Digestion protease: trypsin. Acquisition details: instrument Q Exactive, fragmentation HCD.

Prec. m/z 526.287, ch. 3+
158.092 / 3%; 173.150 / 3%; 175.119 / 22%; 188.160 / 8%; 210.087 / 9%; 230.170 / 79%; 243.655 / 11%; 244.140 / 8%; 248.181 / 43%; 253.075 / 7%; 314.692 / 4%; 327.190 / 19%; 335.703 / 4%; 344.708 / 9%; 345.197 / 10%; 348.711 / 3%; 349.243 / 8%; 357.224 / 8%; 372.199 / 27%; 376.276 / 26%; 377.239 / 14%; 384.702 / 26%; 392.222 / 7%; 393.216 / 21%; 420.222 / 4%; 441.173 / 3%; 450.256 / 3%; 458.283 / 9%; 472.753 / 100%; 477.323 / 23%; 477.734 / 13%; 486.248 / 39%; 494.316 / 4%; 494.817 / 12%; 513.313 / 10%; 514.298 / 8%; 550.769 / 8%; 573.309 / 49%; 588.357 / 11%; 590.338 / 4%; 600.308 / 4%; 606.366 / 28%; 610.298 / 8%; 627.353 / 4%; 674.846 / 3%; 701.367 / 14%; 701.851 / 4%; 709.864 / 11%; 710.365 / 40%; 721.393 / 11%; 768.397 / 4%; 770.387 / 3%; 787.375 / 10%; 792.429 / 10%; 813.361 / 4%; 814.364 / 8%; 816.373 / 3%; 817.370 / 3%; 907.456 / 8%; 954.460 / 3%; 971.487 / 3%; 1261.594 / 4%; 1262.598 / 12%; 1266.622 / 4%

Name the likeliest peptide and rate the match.
(tmt)-FHRDADETK(tmt) [99%]

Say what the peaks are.
ion	m/z
cleaved tag	230.170
b3-NH3++	327.190
b3++	335.703
a1	349.243
y1	376.276
b1	377.239
b4-NH3++	384.702
b4++	393.216
b5-NH3++	420.222
y2	477.323
b6-NH3++	477.734
b6++	486.248
b2	514.298
b7++	550.769
y3-H2O	588.357
y3	606.366
y4	721.393
b4-NH3	768.397
y5	792.429
y6	907.456
b6-NH3	954.460
b6	971.487

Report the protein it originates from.
Spectrin alpha chain, non-erythrocytic 1 (SPTAN1, Q13813), residues 1238 to 1246.

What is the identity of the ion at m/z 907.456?
That peak, m/z 907.456, is y6: the last 6 residues (DADETK), charge 1+.

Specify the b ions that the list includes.
b1, b2, b3, b4, b6 and b7.